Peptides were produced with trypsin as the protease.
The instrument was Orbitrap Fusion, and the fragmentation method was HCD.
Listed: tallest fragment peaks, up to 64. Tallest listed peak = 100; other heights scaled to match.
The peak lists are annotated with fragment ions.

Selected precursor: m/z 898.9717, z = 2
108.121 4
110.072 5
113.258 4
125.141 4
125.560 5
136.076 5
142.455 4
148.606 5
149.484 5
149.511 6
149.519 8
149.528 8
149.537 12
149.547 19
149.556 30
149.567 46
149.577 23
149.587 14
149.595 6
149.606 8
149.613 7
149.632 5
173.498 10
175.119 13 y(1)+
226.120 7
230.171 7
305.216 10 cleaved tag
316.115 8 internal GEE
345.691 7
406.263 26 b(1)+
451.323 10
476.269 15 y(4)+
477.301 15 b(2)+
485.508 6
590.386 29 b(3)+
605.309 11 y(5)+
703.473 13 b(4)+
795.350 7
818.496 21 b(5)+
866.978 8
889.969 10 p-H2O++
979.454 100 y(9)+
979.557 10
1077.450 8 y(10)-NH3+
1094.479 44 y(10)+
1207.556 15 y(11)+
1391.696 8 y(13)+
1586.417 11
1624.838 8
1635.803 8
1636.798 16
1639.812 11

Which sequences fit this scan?
[TMTpro]-TALIN[Deamidated]STGEEVAMR (99%)

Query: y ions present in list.
y1, y4, y5, y9, y10, y11 and y13.

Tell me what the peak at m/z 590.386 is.
The ion observed at m/z 590.386 is b(3)+. It represents the first 3 residues (TAL), charge 1+.

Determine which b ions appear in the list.
b1, b2, b3, b4 and b5.